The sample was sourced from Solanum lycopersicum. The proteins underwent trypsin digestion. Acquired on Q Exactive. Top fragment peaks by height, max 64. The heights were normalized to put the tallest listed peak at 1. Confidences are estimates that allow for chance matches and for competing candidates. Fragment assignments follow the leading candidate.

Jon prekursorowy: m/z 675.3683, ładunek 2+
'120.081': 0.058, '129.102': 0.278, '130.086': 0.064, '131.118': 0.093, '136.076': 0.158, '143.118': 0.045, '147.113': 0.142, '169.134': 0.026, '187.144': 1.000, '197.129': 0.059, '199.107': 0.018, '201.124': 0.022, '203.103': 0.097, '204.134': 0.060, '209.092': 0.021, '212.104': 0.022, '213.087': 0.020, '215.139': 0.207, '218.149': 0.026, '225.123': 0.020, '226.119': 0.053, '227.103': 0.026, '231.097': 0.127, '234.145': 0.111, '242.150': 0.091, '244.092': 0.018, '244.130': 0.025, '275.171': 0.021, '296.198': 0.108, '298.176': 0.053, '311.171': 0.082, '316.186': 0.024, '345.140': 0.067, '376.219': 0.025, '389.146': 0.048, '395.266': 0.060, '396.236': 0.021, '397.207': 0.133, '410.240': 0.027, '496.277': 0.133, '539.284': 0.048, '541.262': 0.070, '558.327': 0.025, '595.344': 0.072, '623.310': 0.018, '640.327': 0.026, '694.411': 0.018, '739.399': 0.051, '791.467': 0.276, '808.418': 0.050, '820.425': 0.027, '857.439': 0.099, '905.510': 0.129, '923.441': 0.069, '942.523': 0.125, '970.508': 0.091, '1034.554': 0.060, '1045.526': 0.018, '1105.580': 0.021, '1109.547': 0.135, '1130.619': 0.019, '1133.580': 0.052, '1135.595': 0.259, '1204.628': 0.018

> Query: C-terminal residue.
K (lysine).

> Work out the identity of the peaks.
[(129.102, "y1-H2O"), (130.086, "y1-NH3"), (136.076, "immonium Y"), (147.113, "y1"), (187.144, "a2"), (197.129, "b2-H2O"), (203.103, "TE-CO internal"), (212.104, "NP internal"), (213.087, "TE-H2O internal"), (215.139, "b2"), (231.097, "TE internal"), (234.145, "y2"), (244.092, "EN internal"), (296.198, "PVV internal"), (298.176, "b3-H2O"), (311.171, "NPV internal"), (316.186, "b3"), (345.140, "TEN internal"), (395.266, "PVVV internal"), (396.236, "y7^2"), (397.207, "y3"), (410.240, "NPVV internal"), (496.277, "y4"), (541.262, "b5-H2O"), (558.327, "PVVVY internal"), (595.344, "y5"), (694.411, "y6"), (791.467, "y7"), (905.510, "y8"), (1034.554, "y9"), (1135.595, "y10")]

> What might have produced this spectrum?
TITENPVVVYSK, probability 99%

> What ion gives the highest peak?
Assignment for m/z 187.144: a2, i.e. the first 2 residues (TI), charge 1+, minus CO.